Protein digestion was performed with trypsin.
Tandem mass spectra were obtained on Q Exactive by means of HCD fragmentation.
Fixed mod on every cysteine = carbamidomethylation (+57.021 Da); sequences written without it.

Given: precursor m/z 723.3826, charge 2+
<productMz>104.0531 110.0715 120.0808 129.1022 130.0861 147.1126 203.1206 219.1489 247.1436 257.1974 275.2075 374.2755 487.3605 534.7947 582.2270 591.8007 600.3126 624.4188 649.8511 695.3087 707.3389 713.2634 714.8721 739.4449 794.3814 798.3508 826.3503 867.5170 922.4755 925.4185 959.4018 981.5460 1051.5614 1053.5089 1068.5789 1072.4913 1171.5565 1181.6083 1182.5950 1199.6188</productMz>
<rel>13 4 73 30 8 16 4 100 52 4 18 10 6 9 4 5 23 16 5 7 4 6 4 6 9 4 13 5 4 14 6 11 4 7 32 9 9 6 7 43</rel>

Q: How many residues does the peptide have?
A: 12 residues long.

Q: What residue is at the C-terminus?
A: The residue is lysine (K).

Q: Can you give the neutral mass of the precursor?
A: 1444.751 Da [(m/z − 1.00728) × 2].

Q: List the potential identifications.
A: FVMSNQDHLVKK
Confidence in the match: 0.99
Could also be: none

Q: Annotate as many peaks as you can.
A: {"y1": 147.1126, "y2": 275.2075, "y3": 374.2755, "y4": 487.3605, "y5": 624.4188, "y6": 739.4449, "y8": 981.5460, "y9": 1068.5789, "y9²⁺": 534.7947, "y10": 1199.6188, "y10²⁺": 600.3126, "y11²⁺": 649.8511, "b2": 247.1436, "b8": 959.4018, "b9": 1072.4913, "b10": 1171.5565, "y1-H2O": 129.1022, "y1-NH3": 130.0861, "y2-H2O": 257.1974, "y9-NH3": 1051.5614, "y10-H2O": 1181.6083, "y10-NH3": 1182.5950, "y10-NH3²⁺": 591.8007, "a2": 219.1489, "precursor-NH3²⁺": 714.8721, "M immonium": 104.0531, "H immonium": 110.0715, "F immonium": 120.0808}

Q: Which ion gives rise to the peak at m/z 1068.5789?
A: The peak at m/z 1068.5789 is the ion y9, which here means the last 9 residues (SNQDHLVKK), charge 1+.

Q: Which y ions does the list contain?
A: y1, y2, y3, y4, y5, y6, y8, y9, y10 and y11.

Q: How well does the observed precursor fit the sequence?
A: The calculated m/z is 723.3821, so the error is +0.7 ppm.

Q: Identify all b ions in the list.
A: b2, b8, b9 and b10.